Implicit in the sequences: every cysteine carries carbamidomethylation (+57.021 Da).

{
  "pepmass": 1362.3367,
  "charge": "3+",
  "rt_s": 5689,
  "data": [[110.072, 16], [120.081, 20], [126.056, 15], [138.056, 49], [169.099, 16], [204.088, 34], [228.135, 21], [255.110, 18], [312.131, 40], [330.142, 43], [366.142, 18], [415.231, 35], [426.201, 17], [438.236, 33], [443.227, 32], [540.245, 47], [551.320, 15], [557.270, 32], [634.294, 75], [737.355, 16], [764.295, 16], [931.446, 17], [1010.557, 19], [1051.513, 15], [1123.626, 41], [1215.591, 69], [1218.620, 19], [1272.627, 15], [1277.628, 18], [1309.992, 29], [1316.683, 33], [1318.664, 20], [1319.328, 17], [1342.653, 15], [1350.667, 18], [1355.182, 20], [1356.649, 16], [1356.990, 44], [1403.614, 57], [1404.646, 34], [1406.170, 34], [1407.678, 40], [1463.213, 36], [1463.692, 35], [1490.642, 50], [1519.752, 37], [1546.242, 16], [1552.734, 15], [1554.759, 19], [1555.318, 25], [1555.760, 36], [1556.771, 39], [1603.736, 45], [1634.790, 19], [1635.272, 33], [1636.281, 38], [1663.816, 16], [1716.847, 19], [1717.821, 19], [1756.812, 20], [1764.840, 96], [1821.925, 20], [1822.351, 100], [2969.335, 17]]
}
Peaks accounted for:
  438.236 y3
  551.320 y4
  1051.513 y8
  1663.816 y13
  1406.170 y23(2+)
  1554.759 y26(2+)
  1634.790 y27(2+)
  1764.840 y29(2+)
  330.142 b4
  443.227 b5
  557.270 b6
  1603.736 b15
  1546.242 y26-17(2+)
  255.110 b3-18
  312.131 b4-18
  426.201 b5-17
  540.245 b6-17
  415.231 a5
  1356.649 precursor-17(3+)
  110.072 imm(H)
  120.081 imm(F)
  1356.990 precursor-17(3+) isotope
Call: NGTGINPYCALIEEAYGLDKIEFLQSHENQEIYQK
P(correct): 90%
Other possibilities: nothing close
Calculated mass: 4083.9524 Da
Intensity explained: 34%
Backbone bonds with an ion: 11 of 34
Protein: Importin subunit alpha-5 (KPNA1, P52294)
Position in protein: 461-495
Protein's organism: Homo sapiens
Precursor neutral mass: 4083.988 Da
Residues the ladder does not order: N1-G4, P7-Y8, A10-I12, E13-A15, Y16-E22, F23-H27, E28-E31, Y33-K35

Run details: Organism(s): Homo sapiens. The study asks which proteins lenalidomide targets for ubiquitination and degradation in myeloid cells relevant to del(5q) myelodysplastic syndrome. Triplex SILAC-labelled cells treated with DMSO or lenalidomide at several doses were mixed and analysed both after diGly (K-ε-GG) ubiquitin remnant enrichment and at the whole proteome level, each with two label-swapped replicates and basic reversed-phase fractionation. Experimental condition: extract: whole proteome; method: triplex SILAC (light/medium/heavy), basic reversed-phase fractionation, Q Exactive; silac mix: light DMSO, medium lenalidomide 1 uM, heavy lenalidomide 10 uM; fraction: 15. The sample was digested using trypsin. Which fragmentation method? HCD.